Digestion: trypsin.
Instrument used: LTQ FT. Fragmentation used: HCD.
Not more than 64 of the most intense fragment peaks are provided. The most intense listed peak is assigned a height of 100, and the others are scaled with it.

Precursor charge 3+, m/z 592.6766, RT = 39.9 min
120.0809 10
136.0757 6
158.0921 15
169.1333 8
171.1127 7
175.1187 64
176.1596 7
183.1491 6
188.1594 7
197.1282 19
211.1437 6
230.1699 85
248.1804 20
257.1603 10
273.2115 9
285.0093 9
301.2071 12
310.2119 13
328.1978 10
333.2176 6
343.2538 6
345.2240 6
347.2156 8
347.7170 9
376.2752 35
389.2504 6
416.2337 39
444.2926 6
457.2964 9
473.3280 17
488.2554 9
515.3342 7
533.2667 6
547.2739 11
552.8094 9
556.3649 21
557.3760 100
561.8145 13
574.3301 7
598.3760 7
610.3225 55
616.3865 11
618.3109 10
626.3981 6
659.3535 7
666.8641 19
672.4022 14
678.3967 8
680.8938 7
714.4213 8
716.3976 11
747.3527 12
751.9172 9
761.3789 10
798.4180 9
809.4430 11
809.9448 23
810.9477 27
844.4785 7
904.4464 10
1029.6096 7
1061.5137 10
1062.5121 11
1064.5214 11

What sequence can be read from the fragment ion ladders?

The precursor has m/z 592.6766 and charge 3+, which gives a neutral mass of 1775.008 Da.

y ions in order from the C-terminus, measured from water plus a proton (19.018):
y1 175.1187: +156.1009 = R
y3 345.2240: +170.1053 = possibly A + V, or G + L/I
y4 444.2926: +99.0686 = V
y5 557.3760: +113.0834 = L/I
y6 672.4022: +115.0262 = maybe D
Final y -> MH+: 1103.61 = a stretch that the mass alone does not identify

b-ion ladder, read starting at the N-terminus, from a single proton (1.007):
b1 301.2071: +300.1998 = A with the terminal +229.16
b2 416.2337: +115.0266 = D
b3 547.2739: +131.0402 = M
b4 618.3109: +71.0370 = A
b5 747.3527: +129.0418 = E

b 747.3527 plus y 672.4022 differs from the neutral mass plus two protons by 357.27 = K(+229.16)

Putting the steps together: [+229.1629]-ADMAEK[+229.1629]<gap 115.0262>LV<gap 170.1053>R. This is not a full sequence. Any L could be I.

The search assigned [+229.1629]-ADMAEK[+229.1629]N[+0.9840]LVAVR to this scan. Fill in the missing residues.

The gap of 115.0262 is N[+0.9840], calculated 115.027.
The gap of 170.1053 is AV, calculated 170.106.
Calculated mass 1775.002 Da; observed 1775.008 Da.

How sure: secure, 99%
Marked peaks: 175.1187: y1; 345.2240: y3; 444.2926: y4; 557.3760: y5; 672.4022: y6; 515.3342: y7++; 680.8938: y10++; 301.2071: b1; 416.2337: b2; 547.2739: b3; 618.3109: b4; 747.3527: b5; 552.8094: b6++; 610.3225: b7++; 666.8641: b8++; 716.3976: b9++; 751.9172: b10++; 158.0921: y1-NH3; 257.1603: y2-NH3; 328.1978: y3-NH3; 273.2115: a1; 171.1127: VA internal; 230.1699: cleaved tag